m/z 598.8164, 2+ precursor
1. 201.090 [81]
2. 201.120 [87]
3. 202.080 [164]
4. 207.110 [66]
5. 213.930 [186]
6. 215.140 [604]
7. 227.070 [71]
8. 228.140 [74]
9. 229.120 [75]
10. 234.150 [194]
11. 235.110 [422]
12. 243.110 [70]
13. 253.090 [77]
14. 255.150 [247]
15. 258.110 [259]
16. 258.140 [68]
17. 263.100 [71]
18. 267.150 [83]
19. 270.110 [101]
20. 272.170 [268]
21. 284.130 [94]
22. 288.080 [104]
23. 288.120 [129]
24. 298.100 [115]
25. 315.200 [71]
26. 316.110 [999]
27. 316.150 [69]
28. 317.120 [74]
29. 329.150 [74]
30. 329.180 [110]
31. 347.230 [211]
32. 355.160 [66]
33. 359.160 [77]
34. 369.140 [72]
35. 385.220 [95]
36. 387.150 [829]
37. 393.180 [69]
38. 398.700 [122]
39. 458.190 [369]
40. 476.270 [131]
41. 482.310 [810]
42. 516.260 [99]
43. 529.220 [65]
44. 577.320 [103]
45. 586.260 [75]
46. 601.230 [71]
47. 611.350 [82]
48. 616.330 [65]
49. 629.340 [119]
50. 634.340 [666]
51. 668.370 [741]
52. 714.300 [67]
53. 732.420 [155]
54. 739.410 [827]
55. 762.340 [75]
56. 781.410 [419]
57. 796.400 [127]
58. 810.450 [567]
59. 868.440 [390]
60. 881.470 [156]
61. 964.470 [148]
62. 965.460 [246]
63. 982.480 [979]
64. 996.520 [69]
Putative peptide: TINSFGTELSK
Probability: 45%
Alternative assignments: TLNSFGTELSK, probability 45%
Measured neutral mass: 1195.618 Da
Matched peaks, assuming the first:
982.480,y9
634.340,y6
215.140,b2
781.410,y7
868.440,y8
965.460,y9-NH3
347.230,y3
964.470,y9-H2O
476.270,y4
288.120,internal-GTE
329.180,b3
577.320,y5
270.110,internal-GTE-H2O
616.330,y6-H2O

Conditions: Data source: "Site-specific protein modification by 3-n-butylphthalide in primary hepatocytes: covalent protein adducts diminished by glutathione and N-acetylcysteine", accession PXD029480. The sample is from Rattus norvegicus. Cleavage enzyme: trypsin. The instrument was Q Exactive HF-X.